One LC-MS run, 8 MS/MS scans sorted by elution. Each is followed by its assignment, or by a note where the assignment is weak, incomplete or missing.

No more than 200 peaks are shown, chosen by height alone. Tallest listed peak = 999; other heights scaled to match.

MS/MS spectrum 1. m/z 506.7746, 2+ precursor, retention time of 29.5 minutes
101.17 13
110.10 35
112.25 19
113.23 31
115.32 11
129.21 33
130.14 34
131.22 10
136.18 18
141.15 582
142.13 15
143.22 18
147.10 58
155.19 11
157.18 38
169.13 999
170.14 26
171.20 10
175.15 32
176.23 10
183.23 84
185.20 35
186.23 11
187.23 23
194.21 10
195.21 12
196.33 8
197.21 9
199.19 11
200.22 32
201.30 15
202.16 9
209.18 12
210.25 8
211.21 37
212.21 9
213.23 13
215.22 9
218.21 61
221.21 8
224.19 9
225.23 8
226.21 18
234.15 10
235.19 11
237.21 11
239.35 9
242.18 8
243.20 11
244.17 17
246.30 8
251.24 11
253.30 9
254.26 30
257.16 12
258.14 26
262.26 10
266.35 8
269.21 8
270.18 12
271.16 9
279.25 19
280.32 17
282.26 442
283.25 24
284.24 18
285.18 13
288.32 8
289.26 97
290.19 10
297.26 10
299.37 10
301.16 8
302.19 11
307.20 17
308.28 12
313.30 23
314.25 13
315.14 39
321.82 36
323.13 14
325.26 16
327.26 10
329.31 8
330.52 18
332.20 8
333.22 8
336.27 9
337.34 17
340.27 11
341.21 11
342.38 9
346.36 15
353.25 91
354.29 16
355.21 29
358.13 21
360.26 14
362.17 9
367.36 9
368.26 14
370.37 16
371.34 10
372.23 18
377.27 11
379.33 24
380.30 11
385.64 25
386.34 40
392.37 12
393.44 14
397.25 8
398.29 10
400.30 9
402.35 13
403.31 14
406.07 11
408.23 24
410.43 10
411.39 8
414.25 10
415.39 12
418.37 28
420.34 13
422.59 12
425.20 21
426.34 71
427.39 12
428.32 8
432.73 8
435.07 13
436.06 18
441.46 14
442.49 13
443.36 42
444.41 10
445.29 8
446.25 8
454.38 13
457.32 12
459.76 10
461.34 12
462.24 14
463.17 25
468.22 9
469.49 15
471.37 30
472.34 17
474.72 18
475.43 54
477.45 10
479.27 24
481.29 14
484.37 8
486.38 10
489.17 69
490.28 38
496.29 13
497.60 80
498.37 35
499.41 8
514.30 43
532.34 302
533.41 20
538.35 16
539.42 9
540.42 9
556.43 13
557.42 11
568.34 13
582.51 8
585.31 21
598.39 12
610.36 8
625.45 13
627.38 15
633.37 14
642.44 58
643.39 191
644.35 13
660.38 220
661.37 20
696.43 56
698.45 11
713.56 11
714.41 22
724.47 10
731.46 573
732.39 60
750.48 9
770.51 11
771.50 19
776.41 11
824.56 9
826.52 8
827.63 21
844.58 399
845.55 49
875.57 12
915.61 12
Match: (+26.02)-AALAQGGEAAK, 0.85
Intensity explained: 62% | Stretches of unproven order: A1-A2
Interpreted peaks:
mz,ion
147.10,y1
218.21,y2
289.26,y3
418.37,y4
532.34,y6
660.38,y7
731.46,y8
844.58,y9
169.13,b2
282.26,b3
353.25,b4
129.21,y1-H2O
130.14,y1-NH3
200.22,y2-H2O
514.30,y6-H2O
642.44,y7-H2O
643.39,y7-NH3
714.41,y8-NH3
141.15,a2
254.26,a3
696.43,a8
354.29,b4 M+1
533.41,y6 M+1
644.35,y7-NH3 M+1
661.37,y7 M+1
732.39,y8 M+1
845.55,y9 M+1

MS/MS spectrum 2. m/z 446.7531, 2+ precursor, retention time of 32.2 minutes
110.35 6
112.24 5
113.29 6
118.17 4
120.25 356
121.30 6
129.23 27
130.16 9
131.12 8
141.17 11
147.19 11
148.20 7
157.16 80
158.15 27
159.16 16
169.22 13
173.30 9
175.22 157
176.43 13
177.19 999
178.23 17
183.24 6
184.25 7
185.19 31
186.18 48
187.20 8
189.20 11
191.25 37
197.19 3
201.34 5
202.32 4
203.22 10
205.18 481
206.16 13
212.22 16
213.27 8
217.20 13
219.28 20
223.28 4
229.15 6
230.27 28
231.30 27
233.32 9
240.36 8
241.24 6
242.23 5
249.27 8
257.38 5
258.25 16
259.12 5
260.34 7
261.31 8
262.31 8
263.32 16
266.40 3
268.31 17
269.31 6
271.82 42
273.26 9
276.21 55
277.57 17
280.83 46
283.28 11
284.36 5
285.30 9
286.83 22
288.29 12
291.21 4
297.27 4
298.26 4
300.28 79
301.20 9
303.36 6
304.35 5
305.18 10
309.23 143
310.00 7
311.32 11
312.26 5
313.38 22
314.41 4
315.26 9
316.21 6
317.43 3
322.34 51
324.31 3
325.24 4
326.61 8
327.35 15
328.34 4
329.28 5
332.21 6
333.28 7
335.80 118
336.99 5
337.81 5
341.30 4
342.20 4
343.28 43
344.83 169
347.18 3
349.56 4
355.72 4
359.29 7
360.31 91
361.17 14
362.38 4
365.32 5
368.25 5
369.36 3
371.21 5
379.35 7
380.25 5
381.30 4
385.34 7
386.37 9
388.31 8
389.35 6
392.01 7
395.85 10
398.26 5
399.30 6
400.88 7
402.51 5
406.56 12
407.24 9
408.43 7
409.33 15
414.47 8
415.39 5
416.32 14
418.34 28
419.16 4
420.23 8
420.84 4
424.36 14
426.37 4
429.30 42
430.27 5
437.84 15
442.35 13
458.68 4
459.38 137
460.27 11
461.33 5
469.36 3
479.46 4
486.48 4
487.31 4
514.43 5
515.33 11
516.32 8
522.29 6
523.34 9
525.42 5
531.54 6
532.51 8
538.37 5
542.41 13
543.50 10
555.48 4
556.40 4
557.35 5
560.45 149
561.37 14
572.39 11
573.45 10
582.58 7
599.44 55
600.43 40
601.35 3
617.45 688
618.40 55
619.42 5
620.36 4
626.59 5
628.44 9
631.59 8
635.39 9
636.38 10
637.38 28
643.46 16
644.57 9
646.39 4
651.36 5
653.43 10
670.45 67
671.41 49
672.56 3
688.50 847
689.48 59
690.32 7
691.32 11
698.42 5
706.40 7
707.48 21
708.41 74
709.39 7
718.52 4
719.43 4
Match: GFAGTVK(+57.02)R, 0.90
Intensity explained: 72% | Stretches of unproven order: none
Interpreted peaks:
mz,ion
175.22,y1
360.31,y2
459.38,y3
560.45,y4
280.83,y4²⁺
617.45,y5
309.23,y5²⁺
688.50,y6
344.83,y6²⁺
418.34,y7²⁺
205.18,b2
276.21,b3
157.16,y1-H2O
343.28,y2-NH3
599.44,y5-H2O
670.45,y6-H2O
335.80,y6-H2O²⁺
177.19,a2
120.25,immonium F
361.17,y2 M+1
460.27,y3 M+1
561.37,y4 M+1
618.40,y5 M+1
689.48,y6 M+1

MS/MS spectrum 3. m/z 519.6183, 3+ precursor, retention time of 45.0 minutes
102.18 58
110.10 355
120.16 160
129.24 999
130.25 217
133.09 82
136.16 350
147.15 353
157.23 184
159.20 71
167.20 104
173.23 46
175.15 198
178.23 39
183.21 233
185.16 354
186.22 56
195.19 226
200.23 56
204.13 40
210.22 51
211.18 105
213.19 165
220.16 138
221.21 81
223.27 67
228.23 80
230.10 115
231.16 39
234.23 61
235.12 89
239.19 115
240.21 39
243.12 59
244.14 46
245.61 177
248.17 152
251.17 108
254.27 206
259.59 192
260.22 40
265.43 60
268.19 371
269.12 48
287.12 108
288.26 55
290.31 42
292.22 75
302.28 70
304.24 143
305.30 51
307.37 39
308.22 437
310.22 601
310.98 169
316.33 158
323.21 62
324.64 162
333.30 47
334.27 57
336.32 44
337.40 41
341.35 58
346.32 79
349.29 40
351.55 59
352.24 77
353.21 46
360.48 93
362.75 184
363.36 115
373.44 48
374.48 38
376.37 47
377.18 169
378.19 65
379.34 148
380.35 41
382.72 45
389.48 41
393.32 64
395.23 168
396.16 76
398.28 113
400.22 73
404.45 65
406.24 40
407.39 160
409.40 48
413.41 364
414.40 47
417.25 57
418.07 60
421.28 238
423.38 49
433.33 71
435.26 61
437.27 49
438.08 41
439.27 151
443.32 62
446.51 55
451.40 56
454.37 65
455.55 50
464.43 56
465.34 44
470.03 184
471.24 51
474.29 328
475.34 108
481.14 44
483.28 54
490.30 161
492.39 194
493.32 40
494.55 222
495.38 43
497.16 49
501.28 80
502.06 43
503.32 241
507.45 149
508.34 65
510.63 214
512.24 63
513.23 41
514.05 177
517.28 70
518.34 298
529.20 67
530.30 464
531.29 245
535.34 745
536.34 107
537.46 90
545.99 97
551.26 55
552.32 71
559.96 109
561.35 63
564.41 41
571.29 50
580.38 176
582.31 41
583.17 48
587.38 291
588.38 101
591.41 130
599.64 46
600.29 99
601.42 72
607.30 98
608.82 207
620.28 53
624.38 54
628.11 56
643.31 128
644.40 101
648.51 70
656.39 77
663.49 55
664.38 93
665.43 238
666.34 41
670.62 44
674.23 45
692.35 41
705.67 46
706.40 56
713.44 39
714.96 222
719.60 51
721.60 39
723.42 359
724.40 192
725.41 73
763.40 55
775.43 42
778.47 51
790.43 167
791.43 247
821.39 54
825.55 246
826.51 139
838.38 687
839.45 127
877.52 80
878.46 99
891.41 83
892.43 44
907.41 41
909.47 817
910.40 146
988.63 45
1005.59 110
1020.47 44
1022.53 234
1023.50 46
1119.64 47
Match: KVIGHLAN(+0.98)GNLEYK, 0.80 or KVIGHLANGN(+0.98)LEYK, 0.15
The peaks do not settle the modification site.
Interpreted peaks (best match):
mz,ion
147.15,y1
310.22,y2
439.27,y3
220.16,y3²⁺
552.32,y4
723.42,y6
838.38,y7
909.47,y8
1022.53,y9
580.38,y10²⁺
608.82,y11²⁺
665.43,y12²⁺
714.96,y13²⁺
228.23,b2
341.35,b3
398.28,b4
535.34,b5
268.19,b5²⁺
360.48,b7²⁺
1005.59,b10
559.96,b11²⁺
421.28,y3-H2O
210.22,b2-H2O
211.18,b2-NH3
110.10,immonium H
136.16,immonium Y
536.34,b5 M+1
724.40,y6 M+1
839.45,y7 M+1
910.40,y8 M+1
1023.50,y9 M+1

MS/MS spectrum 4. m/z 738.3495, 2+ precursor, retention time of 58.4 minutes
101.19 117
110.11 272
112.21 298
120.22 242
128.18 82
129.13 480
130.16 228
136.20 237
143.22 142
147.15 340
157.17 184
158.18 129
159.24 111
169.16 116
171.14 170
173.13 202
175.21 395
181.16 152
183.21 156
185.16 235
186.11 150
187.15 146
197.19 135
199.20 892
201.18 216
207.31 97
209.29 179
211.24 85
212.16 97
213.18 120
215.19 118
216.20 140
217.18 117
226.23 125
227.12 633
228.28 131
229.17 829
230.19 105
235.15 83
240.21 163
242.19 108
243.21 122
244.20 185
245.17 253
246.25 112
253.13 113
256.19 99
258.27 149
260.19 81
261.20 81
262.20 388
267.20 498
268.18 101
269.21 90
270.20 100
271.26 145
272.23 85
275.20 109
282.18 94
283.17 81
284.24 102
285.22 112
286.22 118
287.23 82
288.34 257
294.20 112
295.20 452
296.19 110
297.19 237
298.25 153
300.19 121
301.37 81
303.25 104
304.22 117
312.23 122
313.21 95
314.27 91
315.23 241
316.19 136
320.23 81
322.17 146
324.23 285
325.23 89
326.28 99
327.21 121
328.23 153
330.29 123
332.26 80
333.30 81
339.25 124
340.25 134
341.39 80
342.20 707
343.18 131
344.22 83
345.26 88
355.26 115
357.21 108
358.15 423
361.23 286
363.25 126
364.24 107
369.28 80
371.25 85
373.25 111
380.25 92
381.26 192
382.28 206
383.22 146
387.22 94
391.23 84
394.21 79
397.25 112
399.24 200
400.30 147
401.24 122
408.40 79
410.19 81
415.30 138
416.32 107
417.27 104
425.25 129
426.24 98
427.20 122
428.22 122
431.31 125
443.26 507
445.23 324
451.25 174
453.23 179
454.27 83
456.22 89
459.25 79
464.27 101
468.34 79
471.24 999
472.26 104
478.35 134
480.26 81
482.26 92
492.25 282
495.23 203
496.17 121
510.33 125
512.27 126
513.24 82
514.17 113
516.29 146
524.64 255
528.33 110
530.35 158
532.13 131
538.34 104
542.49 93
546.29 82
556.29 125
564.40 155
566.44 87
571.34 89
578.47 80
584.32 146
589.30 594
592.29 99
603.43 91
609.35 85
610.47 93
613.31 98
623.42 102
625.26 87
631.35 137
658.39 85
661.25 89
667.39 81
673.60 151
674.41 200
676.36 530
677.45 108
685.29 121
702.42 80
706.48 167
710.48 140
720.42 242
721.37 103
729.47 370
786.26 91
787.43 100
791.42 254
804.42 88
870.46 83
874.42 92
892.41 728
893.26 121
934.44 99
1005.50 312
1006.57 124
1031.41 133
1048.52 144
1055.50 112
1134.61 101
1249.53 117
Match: (+26.02)-LSDEITDSPMVDK, 0.85
Intensity explained: 30% | Stretches of unproven order: L1-S2
Interpreted peaks:
mz,ion
147.15,y1
262.20,y2
361.23,y3
492.25,y4
589.30,y5
676.36,y6
791.42,y7
892.41,y8
1005.50,y9
1134.61,y10
1249.53,y11
227.12,b2
342.20,b3
471.24,b4
584.32,b5
685.29,b6
129.13,y1-H2O
245.17,y2-NH3
453.23,b4-H2O
667.39,b6-H2O
112.21,a1
199.20,a2
443.26,a4
556.29,a5
729.47,parent-H2O²⁺
472.26,b4 M+1
677.45,y6 M+1
893.26,y8 M+1
1006.57,y9 M+1

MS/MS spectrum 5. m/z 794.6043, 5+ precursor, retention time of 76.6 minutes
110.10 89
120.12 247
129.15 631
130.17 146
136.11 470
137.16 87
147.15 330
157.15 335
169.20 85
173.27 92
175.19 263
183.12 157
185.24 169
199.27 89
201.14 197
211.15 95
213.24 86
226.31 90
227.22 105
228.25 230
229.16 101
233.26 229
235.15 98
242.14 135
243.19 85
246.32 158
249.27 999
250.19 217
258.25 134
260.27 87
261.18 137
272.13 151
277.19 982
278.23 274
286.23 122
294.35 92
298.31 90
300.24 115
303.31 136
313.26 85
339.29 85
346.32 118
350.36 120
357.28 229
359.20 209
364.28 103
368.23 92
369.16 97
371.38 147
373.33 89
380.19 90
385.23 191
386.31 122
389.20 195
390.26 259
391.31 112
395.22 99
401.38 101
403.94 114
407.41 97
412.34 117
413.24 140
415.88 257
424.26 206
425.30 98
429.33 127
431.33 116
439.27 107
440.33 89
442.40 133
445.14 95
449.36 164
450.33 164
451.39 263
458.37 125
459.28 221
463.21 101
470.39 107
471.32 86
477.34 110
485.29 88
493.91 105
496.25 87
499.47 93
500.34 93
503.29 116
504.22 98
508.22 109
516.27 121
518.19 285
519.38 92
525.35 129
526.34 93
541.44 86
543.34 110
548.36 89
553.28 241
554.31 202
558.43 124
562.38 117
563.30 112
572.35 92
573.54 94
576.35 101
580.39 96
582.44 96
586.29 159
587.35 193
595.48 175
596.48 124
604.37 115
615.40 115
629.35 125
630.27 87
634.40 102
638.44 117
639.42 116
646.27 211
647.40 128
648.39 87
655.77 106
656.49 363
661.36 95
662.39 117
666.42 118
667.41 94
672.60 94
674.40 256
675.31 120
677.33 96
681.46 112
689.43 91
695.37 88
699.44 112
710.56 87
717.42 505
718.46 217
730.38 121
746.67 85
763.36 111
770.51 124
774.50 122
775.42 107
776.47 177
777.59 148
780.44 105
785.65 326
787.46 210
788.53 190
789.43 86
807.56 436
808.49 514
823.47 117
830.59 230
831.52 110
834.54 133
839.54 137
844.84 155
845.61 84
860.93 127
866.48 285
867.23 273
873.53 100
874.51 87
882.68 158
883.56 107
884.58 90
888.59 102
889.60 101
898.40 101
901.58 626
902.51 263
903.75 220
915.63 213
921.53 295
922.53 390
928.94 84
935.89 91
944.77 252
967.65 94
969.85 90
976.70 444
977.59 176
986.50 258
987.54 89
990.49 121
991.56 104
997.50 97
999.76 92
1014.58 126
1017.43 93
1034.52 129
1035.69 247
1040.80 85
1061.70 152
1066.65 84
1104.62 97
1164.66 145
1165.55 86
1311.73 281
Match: KTSSLSILAIAGVEPYQEKPGEEYM(+15.99)NEAQLSHFKR selected as M+2, 0.98
Intensity explained: 17% | Stretches of unproven order: K1-S6, A11-K19, P20-E27, H32-F33
Interpreted peaks:
mz,ion
175.19,y1
303.31,y2
587.35,y4
674.40,y5
787.46,y6
915.63,y7
986.50,y8
976.70,y16²⁺
604.37,b6
717.42,b7
830.59,b8
901.58,b9
1014.58,b10
157.15,y1-H2O
110.10,immonium H
120.12,immonium F
136.11,immonium Y
675.31,y5 M+1
718.46,b7 M+1
831.52,b8 M+1
902.51,b9 M+1
987.54,y8 M+1

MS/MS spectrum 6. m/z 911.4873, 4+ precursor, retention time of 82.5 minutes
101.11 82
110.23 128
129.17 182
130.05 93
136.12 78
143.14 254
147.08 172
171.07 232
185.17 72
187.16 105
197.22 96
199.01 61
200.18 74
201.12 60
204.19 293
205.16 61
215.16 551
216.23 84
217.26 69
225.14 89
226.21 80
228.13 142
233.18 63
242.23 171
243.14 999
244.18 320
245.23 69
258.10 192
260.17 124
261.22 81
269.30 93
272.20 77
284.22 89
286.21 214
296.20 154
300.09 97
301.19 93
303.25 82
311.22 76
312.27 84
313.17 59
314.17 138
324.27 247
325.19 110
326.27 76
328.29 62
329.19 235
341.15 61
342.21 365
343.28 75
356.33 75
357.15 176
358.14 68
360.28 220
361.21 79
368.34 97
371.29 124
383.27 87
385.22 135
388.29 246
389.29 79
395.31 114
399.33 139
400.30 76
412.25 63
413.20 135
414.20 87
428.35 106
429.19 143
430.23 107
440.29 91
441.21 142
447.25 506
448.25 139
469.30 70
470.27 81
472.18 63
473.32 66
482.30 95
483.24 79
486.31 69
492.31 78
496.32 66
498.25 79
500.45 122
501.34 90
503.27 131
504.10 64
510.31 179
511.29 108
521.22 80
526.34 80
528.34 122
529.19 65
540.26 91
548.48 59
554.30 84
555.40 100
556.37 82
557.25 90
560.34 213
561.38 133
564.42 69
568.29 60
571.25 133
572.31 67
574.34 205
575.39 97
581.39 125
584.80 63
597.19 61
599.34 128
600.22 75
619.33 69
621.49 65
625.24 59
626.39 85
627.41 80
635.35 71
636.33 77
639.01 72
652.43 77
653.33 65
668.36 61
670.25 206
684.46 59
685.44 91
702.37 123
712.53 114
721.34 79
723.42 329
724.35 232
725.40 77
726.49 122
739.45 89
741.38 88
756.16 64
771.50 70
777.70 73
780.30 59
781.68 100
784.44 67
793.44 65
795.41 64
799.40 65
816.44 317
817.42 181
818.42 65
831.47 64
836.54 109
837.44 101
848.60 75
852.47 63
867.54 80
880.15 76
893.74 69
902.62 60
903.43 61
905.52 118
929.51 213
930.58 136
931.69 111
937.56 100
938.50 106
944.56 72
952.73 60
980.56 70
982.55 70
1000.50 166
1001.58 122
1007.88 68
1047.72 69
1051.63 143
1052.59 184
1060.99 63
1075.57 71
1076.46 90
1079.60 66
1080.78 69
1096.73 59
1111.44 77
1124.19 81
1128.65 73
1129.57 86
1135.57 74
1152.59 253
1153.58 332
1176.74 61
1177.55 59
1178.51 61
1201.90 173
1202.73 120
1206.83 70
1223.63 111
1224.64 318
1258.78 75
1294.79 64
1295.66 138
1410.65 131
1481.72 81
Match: VAGEALSRPVVSDGIVLIHTSN(+0.98)GQLQALNQADGAIK, 0.40 or VAGEALSRPVVSDGIVLIHTSNGQLQALN(+0.98)QADGAIK, 0.20 or VAGEALSRPVVSDGLVLIHTSN(+0.98)GQLQALNQADGAIK, 0.15 or VAGEALSRPVVSDGIVLIHTSNGQLQ(+0.98)ALNQADGAIK, 0.10
Interpreted peaks (best match):
mz,ion
147.08,y1
260.17,y2
388.29,y4
503.27,y5
574.34,y6
702.37,y7
816.44,y8
929.51,y9
1000.50,y10
1096.73,y21²⁺
1153.58,y22²⁺
171.07,b2
228.13,b3
357.15,b4
784.44,b8
980.56,b10
1079.60,b11
726.49,b15²⁺
1201.90,b24²⁺
129.17,y1-H2O
242.23,y2-H2O
243.14,y2-NH3
314.17,y3-NH3
371.29,y4-NH3
486.31,y5-NH3
799.40,y8-NH3
982.55,y10-H2O
1224.64,y12-NH3
143.14,a2
200.18,a3
329.19,a4
685.44,y13²⁺ or y7-NH3
1051.63,b21²⁺ or a11
110.23,immonium H
389.29,y4 M+1
575.39,y6 M+1
817.42,y8 M+1
930.58,y9 M+1
1001.58,y10 M+1

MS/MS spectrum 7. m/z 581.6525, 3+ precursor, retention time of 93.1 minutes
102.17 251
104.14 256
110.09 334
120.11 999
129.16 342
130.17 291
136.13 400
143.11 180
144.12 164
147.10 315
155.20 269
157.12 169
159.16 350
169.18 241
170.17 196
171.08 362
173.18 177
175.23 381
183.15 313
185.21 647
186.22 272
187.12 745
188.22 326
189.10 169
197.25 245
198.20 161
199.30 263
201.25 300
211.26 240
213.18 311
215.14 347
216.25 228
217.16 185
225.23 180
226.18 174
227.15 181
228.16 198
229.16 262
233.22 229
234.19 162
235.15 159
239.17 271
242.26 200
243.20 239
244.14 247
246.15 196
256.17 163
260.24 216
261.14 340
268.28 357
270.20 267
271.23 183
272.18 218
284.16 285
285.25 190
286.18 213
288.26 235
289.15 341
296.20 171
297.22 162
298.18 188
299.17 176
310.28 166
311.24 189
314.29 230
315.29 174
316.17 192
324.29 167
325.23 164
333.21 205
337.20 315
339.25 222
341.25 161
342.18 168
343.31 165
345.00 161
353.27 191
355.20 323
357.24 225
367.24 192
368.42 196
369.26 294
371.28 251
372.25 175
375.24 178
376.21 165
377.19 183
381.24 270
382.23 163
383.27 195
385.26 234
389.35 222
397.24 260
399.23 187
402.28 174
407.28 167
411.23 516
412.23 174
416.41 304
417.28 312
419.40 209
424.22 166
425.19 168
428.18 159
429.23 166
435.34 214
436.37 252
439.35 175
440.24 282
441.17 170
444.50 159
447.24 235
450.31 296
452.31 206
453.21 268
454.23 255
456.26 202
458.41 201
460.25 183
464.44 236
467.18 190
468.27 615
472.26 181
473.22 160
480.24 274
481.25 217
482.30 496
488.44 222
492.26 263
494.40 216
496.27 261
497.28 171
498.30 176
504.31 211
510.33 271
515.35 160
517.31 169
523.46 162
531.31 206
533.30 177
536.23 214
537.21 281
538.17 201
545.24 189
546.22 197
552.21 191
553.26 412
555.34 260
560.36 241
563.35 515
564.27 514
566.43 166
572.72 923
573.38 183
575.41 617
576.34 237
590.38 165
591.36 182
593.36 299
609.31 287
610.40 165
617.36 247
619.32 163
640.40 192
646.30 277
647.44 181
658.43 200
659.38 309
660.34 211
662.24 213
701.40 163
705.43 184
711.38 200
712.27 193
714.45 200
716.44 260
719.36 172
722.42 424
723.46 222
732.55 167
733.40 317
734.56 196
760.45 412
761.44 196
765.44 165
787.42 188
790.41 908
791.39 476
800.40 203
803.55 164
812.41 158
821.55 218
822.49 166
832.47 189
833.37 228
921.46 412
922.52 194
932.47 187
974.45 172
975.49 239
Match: LVGPLIEVMGSAGEELK selected as M+1, 0.99
Intensity explained: 15% | Stretches of unproven order: L1-V2, P4-L5, A12-E14
Interpreted peaks:
mz,ion
147.10,y1
260.24,y2
389.35,y3
646.30,y6
733.40,y7
790.41,y8
921.46,y9
213.18,b2
270.20,b3
480.24,b5
593.36,b6
722.42,b7
821.55,b8
411.23,b8²⁺
129.16,y1-H2O
185.21,a2
104.14,immonium M
723.46,b7 M+1
734.56,y7 M+1
791.39,y8 M+1
922.52,y9 M+1

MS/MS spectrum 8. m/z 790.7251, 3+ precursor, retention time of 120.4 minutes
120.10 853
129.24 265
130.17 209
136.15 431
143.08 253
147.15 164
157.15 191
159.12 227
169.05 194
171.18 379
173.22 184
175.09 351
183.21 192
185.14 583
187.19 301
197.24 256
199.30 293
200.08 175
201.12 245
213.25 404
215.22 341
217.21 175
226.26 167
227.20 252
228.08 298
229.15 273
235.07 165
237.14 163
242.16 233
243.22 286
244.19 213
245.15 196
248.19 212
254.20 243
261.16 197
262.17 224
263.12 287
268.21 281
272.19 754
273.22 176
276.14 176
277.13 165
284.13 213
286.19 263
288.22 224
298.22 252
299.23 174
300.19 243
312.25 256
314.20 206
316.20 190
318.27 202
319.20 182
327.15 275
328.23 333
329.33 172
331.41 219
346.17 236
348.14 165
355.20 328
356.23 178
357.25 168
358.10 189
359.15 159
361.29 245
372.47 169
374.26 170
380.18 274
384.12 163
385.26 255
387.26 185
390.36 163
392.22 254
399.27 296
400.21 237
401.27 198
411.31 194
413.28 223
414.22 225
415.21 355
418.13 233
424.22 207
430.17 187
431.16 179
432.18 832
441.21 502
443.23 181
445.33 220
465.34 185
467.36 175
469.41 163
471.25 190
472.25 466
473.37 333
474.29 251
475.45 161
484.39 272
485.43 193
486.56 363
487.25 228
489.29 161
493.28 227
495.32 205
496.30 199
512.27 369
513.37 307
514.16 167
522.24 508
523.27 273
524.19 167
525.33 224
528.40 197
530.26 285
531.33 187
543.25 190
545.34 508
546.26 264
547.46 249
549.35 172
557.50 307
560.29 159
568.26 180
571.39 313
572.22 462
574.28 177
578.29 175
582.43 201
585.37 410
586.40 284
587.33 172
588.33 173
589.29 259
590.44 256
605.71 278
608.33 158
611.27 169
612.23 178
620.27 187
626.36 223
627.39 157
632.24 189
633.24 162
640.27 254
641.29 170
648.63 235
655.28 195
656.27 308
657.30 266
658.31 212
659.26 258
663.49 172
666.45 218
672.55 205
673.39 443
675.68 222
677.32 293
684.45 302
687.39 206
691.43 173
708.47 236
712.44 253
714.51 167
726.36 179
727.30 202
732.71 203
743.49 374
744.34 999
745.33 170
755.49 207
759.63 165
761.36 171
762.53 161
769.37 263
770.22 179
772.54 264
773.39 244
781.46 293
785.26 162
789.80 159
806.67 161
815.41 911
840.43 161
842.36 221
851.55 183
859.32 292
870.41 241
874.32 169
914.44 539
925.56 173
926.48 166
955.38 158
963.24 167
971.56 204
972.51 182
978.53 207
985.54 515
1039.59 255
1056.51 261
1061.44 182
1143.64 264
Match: (+26.02)-DANNMTDALAALSAAVAAQLPC(+57.02)R, 0.85
Intensity explained: 16% | Stretches of unproven order: D1-N3, M5-A8, L9-L12, P21-C22
Interpreted peaks:
mz,ion
175.09,y1
432.18,y3
545.34,y4
673.39,y5
744.34,y6
815.41,y7
914.44,y8
985.54,y9
1056.51,y10
1143.64,y11
327.15,b3
441.21,b4
859.32,b8
684.45,b14-H2O²⁺
185.14,a2
572.22,b5 or y11²⁺
745.33,y6 M+1

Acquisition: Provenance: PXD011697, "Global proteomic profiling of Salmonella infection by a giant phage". Recorded for this sample: organism: Salmonella enterica serovar Typhimurium; material: cells; medium: M9CA medium with glucose. Digested with trypsin. Which instrument? Orbitrap Fusion Lumos. The fragment scans are low resolution (about ±0.5 m/z).